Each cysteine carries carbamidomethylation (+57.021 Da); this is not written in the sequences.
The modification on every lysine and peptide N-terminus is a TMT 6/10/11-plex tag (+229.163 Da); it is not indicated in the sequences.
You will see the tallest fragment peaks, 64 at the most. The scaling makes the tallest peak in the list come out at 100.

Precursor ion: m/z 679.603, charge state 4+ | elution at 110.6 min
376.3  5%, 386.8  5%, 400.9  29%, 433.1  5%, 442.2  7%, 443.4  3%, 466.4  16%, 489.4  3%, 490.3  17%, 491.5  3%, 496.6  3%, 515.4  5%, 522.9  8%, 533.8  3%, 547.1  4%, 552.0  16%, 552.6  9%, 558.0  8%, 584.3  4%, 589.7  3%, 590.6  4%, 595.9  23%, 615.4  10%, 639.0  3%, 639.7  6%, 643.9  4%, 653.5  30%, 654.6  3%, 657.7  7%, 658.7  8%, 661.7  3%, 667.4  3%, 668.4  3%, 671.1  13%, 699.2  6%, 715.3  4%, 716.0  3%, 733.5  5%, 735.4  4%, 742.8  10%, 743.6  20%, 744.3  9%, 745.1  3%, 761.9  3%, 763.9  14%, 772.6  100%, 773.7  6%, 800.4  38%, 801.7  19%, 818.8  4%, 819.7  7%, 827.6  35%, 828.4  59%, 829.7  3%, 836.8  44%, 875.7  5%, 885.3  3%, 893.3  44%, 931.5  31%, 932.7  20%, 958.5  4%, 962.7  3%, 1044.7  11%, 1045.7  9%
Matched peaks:
* 376.3 = y1 +K
* 490.3 = y3 +GG
* 533.8 = y8 2+
* 584.3 = y9 2+ +T
* 744.3 = y12 2+ +GDF
* 772.6 = y13 2+ +G
* 836.8 = y14 2+ +Q
* 558.0 = y14 3+
* 893.3 = y15 2+ +I
* 595.9 = y15 3+
* 958.5 = y16 2+ +M
* 653.5 = b4
* 800.4 = b5 +F
* 400.9 = b5 2+
* 931.5 = b6 +M
* 466.4 = b6 2+
* 1044.7 = b7 +I
* 615.4 = b9 2+ +QG
* 643.9 = b10 2+ +G
* 962.7 = b15 2+
* 742.8 = b18 3+ +NGM
* 827.6 = y14-H2O 2+
* 491.5 = y3 isotope
* 654.6 = b4 isotope
* 932.7 = b6 isotope
* 1045.7 = b7 isotope
Sequence: VIPNFMIQGGDFTHHNGMGGK (99%)
Calculated mass: 2714.3827 Da
Share of listed intensity explained: 64%
Protein's organism: Paratrimastix pyriformis
Precursor neutral mass: 2714.383 Da

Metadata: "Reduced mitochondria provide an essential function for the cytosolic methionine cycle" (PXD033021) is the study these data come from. The sample analysed here came from Paratrimastix pyriformis. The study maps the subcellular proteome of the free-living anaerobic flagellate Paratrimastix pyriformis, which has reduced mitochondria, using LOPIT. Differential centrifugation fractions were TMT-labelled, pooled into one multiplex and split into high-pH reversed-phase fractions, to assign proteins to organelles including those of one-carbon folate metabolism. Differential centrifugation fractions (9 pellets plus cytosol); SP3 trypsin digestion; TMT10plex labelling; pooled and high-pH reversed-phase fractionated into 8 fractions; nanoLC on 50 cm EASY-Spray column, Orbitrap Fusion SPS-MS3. Recorded for this sample: material: cells; tmt channels: differential centrifugation subcellular fractions (LOPIT). The peptides result from digestion with trypsin. Data were collected with CID fragmentation on Orbitrap Fusion. Low-resolution MS/MS; allow 0.5 m/z on fragment masses.